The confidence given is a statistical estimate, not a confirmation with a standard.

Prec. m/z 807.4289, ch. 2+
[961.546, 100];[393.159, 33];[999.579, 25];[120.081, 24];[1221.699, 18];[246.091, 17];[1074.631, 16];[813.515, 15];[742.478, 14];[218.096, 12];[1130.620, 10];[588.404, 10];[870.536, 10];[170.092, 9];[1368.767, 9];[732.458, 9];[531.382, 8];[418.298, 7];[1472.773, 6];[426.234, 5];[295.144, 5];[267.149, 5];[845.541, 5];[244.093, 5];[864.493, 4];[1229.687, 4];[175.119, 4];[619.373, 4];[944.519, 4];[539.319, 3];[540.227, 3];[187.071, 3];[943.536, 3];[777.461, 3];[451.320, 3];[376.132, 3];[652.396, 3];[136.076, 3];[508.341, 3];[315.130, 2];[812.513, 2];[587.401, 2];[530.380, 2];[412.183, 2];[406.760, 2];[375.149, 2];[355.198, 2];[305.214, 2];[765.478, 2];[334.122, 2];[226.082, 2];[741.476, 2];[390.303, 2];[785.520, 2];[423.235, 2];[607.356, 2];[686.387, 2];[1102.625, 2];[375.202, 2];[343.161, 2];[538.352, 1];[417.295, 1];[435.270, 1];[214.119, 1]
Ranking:
1. NMFFIPSGLAIFTR [almost certain]
Molecular formula: C77H116N18O18S
Monoisotopic mass: 1612.8436 Da
Error: -0.2 ppm
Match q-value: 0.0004
Measured neutral mass: 1612.843 Da
Order not shown by the fragments: N1-M2, G8-L9, A10-I11, F12-T13
Assignments: y1 at 175.119 | y3 at 423.235 | y5 at 607.356 | y7 at 777.461 | y8 at 864.493 | y9 at 961.546 | y10 at 1074.631 | y11 at 1221.699 | y12 at 1368.767 | b2 at 246.091 | b3 at 393.159 | b4 at 540.227 | y9-H2O at 943.536 | y9-NH3 at 944.519 | b3-H2O at 375.149 | b3-NH3 at 376.132 | a2 at 218.096 | FF-CO internal at 267.149 | FF internal at 295.144 | IPSG internal at 355.198 | PSGLA internal at 426.234 | PSGLAI internal at 539.319 | F immonium at 120.081

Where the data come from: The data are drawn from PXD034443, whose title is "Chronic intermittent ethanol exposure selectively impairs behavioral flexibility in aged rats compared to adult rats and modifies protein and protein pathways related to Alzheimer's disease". The biological material was derived from Rattus norvegicus. The sample: material: hippocampus; time: young adult (8 weeks old at start); tmt mix: ethanol gavage and water gavage rats; fraction: 21. The proteins had been digested by trypsin. The spectra were recorded on Q Exactive HF.